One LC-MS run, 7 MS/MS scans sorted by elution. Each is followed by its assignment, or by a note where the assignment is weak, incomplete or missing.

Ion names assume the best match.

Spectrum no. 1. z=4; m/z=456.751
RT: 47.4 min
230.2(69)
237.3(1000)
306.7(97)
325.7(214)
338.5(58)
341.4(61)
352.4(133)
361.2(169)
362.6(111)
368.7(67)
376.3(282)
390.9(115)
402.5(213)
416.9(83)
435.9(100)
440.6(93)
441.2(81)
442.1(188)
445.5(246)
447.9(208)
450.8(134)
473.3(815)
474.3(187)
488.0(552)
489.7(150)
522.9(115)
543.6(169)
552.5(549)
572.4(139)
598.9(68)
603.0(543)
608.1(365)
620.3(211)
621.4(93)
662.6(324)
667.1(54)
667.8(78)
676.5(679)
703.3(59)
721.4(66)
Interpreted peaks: y1 +K(+229.16) (376.3), y4++ +AHP (341.4), y5++ +V (390.9), y6+++ +H (306.7), y7++ +G (488.0), y7+++ (325.7), y8++ +E (552.5), y8+++ (368.7), y9++ +T (603.0), y9+++ (402.5), b3 +(+229.16)-N(+0.98)QF (620.3), b4 +T (721.4), b7++ +EGH (522.9), b8++ +V (572.4), b9++ +A (608.1), b4-H2O (703.3), b9-H2O++ (598.9), y2++ or b2++ (237.3), y2 or b2 (473.3), y10++ or b10++ (676.5), b3 isotope (621.4)
Peptide call: (+229.16)-N(+0.98)QFTEGHVAHPK(+229.16)
ID confidence: likely
Competing matches: (+229.16)-NQ(+0.98)FTEGHVAHPK(+229.16) - unlikely
Measured neutral mass: 1822.975 Da

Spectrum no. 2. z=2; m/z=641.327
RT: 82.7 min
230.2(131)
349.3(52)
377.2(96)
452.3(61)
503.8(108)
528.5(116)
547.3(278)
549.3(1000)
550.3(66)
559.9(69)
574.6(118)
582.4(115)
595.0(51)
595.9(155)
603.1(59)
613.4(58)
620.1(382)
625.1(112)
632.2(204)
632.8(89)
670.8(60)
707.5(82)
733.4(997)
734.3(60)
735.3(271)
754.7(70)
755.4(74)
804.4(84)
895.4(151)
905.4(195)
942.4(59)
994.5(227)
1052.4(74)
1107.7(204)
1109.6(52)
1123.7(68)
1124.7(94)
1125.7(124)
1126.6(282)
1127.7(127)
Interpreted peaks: y4 (547.3), y6 +GE (733.4), y8 +GN(+0.98) (905.4), b1 +(+229.16)-F (377.2), b3 +GN(+0.98) (549.3), b5 +GE (735.3), b6 +C(+57.02) (895.4), b7 +V (994.5), b8 +L (1107.7), a1 (349.3), prec-H2O++ (632.2), b3 isotope (550.3), y6 isotope (734.3)
Peptide call: (+229.16)-FGN(+0.98)GEC(+57.02)VLR
ID confidence: confident
Competing matches: none in contention
Matched intensity: 57%
Backbone bonds with an ion: 6 of 8
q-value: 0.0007
Measured neutral mass: 1280.639 Da

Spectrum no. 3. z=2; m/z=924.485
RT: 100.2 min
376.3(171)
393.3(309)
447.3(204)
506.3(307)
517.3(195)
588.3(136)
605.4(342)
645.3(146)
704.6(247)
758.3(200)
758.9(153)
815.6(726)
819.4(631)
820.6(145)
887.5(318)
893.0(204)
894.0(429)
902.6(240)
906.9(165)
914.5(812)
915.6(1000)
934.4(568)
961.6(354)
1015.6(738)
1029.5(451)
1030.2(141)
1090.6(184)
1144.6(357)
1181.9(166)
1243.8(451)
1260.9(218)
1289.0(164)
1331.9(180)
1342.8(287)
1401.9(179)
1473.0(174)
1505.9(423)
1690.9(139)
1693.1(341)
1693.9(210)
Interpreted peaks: y1 +K(+229.16) (376.3), y6 (914.5), y7 +N(+0.98) (1029.5), y8 +D (1144.6), y9 +V (1243.8), y10 +V (1342.8), b1 +(+229.16)-Y (393.3), b2 +L (506.3), b3 +V (605.4), b4 +V (704.6), b5 +D (819.4), b6 +N(+0.98) (934.4), b11 (1473.0), prec-H2O++ (915.6), b5 isotope (820.6)
Peptide call: (+229.16)-YLVVDN(+0.98)GTGYC(+57.02)K(+229.16)
ID confidence: confident
Competing matches: none in contention
Matched intensity: 49%
Backbone bonds with an ion: 7 of 11
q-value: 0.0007
Measured neutral mass: 1846.955 Da

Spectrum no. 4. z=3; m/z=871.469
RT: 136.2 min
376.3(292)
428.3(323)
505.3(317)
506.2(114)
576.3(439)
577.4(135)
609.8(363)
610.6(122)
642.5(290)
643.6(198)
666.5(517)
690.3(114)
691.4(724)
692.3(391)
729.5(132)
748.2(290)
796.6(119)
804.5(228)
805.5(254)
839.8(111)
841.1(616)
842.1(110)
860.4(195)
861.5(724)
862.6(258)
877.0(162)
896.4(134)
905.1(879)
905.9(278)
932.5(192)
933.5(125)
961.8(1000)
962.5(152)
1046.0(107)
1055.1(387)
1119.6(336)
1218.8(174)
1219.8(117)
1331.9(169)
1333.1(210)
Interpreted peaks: y1 +K(+229.16) (376.3), y2 +E (505.3), y3 +A (576.3), y4 +N(+0.98) (691.4), y5 +L (804.5), y6 +G (861.5), y7 +A (932.5), b2 +(+229.16)-VV (428.3), b4 +TI (642.5), b5 +S (729.5), b10++ (609.8), b11 +I (1331.9), b11++ (666.5), b12++ +Y (748.2), b13++ +D (805.5), b14++ +A (841.1), b16++ +AG (905.1), b17++ +L (961.8), b13-H2O++ (796.6), y2 isotope (506.2), y3 isotope (577.4), y4 isotope (692.3), y6 isotope (862.6), y7 isotope (933.5)
Peptide call: (+229.16)-VVTISGPDGYIYDAAGLN(+0.98)AEK(+229.16)
ID confidence: probable
Competing matches: none in contention
Matched intensity: 75%
Backbone bonds with an ion: 14 of 20
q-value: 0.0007
Measured neutral mass: 2611.385 Da

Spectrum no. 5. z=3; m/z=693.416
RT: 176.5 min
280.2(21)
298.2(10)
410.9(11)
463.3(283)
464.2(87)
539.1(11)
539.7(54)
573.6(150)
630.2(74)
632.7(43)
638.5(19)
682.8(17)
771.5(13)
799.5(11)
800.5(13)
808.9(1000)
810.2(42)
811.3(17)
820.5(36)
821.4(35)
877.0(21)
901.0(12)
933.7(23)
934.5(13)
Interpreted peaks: y4 (463.3), y5 +K(+229.16) (820.5), y6 +L (933.7), b8++ (573.6), b9++ +L (630.2), b10++ +K(+229.16) (808.9), y4 isotope (464.2), y6 isotope (934.5)
Peptide call: (+229.16)-ELIADLNFLK(+229.16)PSLF
ID confidence: probable
Competing matches: none in contention
Matched intensity: 83%
Backbone bonds with an ion: 3 of 13
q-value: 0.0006
Measured neutral mass: 2077.226 Da

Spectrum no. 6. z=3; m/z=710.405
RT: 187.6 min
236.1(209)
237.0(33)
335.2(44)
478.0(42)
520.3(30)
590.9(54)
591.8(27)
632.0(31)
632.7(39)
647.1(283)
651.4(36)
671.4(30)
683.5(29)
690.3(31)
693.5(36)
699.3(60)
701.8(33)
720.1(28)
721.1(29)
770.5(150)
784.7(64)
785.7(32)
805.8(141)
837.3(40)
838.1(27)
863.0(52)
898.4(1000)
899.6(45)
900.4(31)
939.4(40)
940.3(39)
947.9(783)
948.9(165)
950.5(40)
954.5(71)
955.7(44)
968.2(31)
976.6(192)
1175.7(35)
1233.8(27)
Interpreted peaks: y2 +GC(+57.02) (236.1), y3 +V (335.2), y5 +NA (520.3), y7 +VA (690.3), y8 +F (837.3), y9 +I (950.5), y11 +PQ (1175.7), b4 (671.4), b5 +L (784.7), b7 +LG (954.5), b10++ +PQI (647.1), b13++ +FVA (805.8), b15++ +NA (898.4), b16++ +V (947.9), b5 isotope (785.7), b7 isotope (955.7)
Peptide call: (+229.16)-LVTQLLGPQIFVANAVGC(+57.02)
ID confidence: probable
Competing matches: none in contention
Matched intensity: 69%
Backbone bonds with an ion: 9 of 17
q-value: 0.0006
Measured neutral mass: 2128.193 Da

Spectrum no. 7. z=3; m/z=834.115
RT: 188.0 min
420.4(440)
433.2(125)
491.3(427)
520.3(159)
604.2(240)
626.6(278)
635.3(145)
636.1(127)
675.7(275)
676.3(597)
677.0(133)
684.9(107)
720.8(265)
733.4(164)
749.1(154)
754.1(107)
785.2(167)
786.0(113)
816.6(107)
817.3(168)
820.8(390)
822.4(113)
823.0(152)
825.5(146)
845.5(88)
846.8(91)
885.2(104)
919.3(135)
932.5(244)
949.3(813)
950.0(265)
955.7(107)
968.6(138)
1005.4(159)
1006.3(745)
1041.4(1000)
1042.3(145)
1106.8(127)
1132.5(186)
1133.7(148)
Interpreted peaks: y3 +MNR (420.4), y4 +A (491.3), y5 +L (604.2), y6 +E (733.4), y8 +AQ (932.5), y10 +AE (1132.5), y15++ (816.6), b7 (968.6), b10++ +AET (635.3), b11++ +V (684.9), b12++ +A (720.8), b13++ +E (785.2), b14++ +A (820.8), b16++ +QE (949.3), b17++ +L (1005.4), b18++ +A (1041.4), b19++ +M (1106.8), b10-H2O++ (626.6), y10 isotope (1133.7)
Peptide call: (+229.16)-LGLVQQ(+0.98)VAETVAEAQELAMNR
ID confidence: possible
Competing matches: (+229.16)-LGLVQ(+0.98)QVAETVAEAQELAMNR - unlikely
Measured neutral mass: 2499.323 Da

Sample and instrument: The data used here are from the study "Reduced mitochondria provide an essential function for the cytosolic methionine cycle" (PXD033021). The sample originates from Paratrimastix pyriformis. The protease here was trypsin. The peptide ions were fragmented by CID; the mass spectrometer was Orbitrap Fusion. Fragments were measured at unit resolution, so match them within 0.5 m/z.